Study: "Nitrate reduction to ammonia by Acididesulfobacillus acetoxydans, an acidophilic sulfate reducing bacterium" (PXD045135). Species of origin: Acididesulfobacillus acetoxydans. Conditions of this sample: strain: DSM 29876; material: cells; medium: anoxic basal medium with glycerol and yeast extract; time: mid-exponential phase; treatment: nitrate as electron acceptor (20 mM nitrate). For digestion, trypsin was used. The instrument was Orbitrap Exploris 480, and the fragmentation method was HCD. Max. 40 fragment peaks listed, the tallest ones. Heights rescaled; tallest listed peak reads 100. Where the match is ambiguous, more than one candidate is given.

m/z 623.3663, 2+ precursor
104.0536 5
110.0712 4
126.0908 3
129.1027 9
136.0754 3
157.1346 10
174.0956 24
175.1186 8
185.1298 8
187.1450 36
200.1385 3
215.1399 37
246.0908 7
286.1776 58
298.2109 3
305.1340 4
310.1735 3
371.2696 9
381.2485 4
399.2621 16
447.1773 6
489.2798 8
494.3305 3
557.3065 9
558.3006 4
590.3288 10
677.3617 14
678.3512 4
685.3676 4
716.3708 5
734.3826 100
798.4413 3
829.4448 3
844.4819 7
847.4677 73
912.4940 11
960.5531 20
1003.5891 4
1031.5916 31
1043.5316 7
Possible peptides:
#1 TLAILGSTGSIGR	0.99
Chemical formula: C53H96N16O18; Precursor mass error: +7.4 ppm; Share of listed intensity explained: 77%; Bonds covered: 8 of 12; Protein match: 1-deoxy-D-xylulose 5-phosphate reductoisomerase (dxr, A0A8S0XZQ8); Position in protein: 3-15; Measured neutral mass: 1244.718 Da; Residues the ladder does not order: T1-L2, G9-G12
Peak labels: {"157.13": "internal LA-CO", "175.12": "y1+", "185.13": "internal LA", "187.15": "a2+", "215.14": "b2+", "286.18": "b3+", "371.27": "a4+", "381.25": "b4-H2O+", "399.26": "b4+", "489.28": "y5+", "590.33": "y6+", "677.36": "y7+", "716.37": "y8-H2O+", "734.38": "y8+", "847.47": "y9+", "960.55": "y10+", "1031.59": "y11+"}